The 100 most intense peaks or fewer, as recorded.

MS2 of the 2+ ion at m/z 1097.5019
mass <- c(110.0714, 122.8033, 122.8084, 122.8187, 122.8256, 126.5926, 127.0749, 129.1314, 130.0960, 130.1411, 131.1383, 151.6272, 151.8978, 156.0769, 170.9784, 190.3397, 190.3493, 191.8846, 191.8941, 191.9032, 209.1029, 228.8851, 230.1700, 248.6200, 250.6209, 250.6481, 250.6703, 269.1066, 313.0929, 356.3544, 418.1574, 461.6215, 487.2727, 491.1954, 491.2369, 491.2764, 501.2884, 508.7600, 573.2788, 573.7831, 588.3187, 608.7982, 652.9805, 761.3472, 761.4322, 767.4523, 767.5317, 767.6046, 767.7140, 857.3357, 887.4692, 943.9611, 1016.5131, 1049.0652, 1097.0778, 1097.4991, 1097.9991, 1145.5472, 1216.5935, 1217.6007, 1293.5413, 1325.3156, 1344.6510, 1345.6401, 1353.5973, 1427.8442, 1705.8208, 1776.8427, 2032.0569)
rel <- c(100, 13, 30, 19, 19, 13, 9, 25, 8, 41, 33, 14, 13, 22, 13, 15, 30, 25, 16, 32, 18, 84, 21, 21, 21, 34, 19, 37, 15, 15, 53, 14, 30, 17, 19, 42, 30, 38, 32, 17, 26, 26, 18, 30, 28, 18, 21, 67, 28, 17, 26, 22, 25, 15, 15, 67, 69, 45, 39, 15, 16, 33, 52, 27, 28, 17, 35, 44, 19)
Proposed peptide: [TMT6plex]-AAESLGEEEAQVFDAHMM, probability 0.99
Molecular formula: C90[13C]4H145N22[15N]O33S2 | Monoisotopic mass: 2192.9921 Da | Bonds covered: 9 of 17 | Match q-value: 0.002 | From protein: Phosphoenolpyruvate-protein phosphotransferase (ptsP, A0AAP8LWJ1) | Residues: 62-79 | Taxon: Lacticaseibacillus rhamnosus | Order taken from the database: A1-E3, L5-E7, V12-D14, H16-M18
Peak assignments:
418.1574	y3
501.2884	b3
588.3187	b4
887.4692	b7
1016.5131	b8
1145.5472	b9
1216.5935	b10
1344.6510	b11
1705.8208	b14
1776.8427	b15
1097.4991	parent^2+
110.0714	imm H
230.1700	whole tag
129.1314	reporter ion
130.1411	reporter ion
131.1383	reporter ion
1097.9991	parent^2+ 13C
1217.6007	b10 13C

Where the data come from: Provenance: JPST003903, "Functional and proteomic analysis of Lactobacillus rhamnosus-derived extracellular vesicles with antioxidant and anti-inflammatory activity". The sample was prepared from Lacticaseibacillus rhamnosus. Sample details: strain: BS-Pro-8 (KCTC 15876BP); material: bacterial vesicles (extracellular vesicles and cell-derived vesicles, pooled); method: TMT 6-plex, nano-LC C18, Orbitrap Exploris 480; tmt channels: extracellular vesicles and cell-derived vesicles. Digestion: trypsin. Fragmentation mode: HCD.